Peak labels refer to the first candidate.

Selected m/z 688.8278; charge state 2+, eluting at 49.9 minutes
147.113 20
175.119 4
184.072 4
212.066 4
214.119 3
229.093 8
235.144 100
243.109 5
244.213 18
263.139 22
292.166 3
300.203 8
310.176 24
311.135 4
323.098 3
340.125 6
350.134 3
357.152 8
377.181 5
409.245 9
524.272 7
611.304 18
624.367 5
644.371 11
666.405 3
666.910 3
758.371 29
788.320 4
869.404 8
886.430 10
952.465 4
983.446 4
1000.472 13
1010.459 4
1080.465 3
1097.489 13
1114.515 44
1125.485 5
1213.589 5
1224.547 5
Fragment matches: y1 +K at 147.113, y2 +Y at 310.176, y3 +V at 409.245, y4 +D at 524.272, y5 +S at 611.304, y6 +F at 758.371, y7 +Q at 886.430, y8 +N at 1000.472, y9 +N at 1114.515, y10 +V at 1213.589, b2 +YV at 263.139, b3 +N at 377.181, y2-H2O at 292.166, y7-NH3 at 869.404, y8-NH3 at 983.446, y9-NH3 at 1097.489, a2 at 235.144, internal-VN at 214.119, internal-NN at 229.093, internal-NQ at 243.109, internal-FSD at 350.134, internal-NNQ at 357.152
Plausible peptides:
* YVNNQFSDVYK (confidence 99%)
Chemical formula: C63H89N15O20
Calculated mass: 1375.6408 Da
Error: +0.2 ppm
Explained intensity: 79%
Bond coverage: 10 of 10
Source protein: Ras-related protein Rab-7b (EHI_082070, A0A8U0WNY7)
Protein positions: 27-37
Observed mass: 1375.641 Da

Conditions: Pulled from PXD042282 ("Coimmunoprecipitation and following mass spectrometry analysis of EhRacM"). Organism of origin: Entamoeba histolytica HM-1:IMSS. Sample conditions: strain: HM-1:IMSS; material: trophozoites; genotype: empty vector (pEhEx-HA mock); treatment: DSP crosslinking; medium: BIS medium; extract: anti-HA co-immunoprecipitation eluate. Digest: trypsin. Instrument for these spectra: Orbitrap Fusion Lumos.